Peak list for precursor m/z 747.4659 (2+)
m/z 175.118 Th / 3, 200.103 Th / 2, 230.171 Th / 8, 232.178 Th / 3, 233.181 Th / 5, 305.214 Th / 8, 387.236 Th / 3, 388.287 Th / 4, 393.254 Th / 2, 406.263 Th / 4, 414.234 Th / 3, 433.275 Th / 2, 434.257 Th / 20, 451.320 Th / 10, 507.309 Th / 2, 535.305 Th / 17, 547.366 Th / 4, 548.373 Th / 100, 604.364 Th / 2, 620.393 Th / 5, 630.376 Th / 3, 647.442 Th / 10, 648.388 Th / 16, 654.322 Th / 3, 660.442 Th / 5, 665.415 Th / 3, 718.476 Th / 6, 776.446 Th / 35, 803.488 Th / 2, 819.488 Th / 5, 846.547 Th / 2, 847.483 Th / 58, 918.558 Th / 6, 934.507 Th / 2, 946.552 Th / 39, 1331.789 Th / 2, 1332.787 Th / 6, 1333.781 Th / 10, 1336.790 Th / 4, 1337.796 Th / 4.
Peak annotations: 548.373 = y2, 847.483 = b5, 946.552 = b6, 776.446 = b4, 434.257 = b1, 535.305 = b2, 648.388 = b3, 451.320 = y1, 647.442 = y3, 305.214 = tag ion, 918.558 = a6, 718.476 = y4, 620.393 = a3, 819.488 = a5, 406.263 = a1, 414.234 = internal TLQA, 630.376 = b3-H2O, 507.309 = a2, 200.103 = internal QA
Peptide call: [+304.2071]-ETLQAVPK[+304.2071] - high
PTMs: a TMTpro tag on the N-terminus and a TMTpro tag on K8; Chemical formula: C55[13C]14H118N12[15N]4O19; Theoretical neutral mass: 1492.9110 Da; Explained intensity: 81%; Backbone bonds with an ion: 7 of 7; Protein: DNA-directed RNA polymerase, mitochondrial (POLRMT, O00411); Protein's organism: Homo sapiens; Measured neutral mass: 1492.917 Da; Order taken from the database: none

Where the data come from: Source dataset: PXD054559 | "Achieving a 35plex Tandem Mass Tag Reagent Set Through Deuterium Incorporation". Biological source: Homo sapiens. Conditions of this sample: material: cells. Protein digestion was performed with trypsin. Fragmentation: HCD.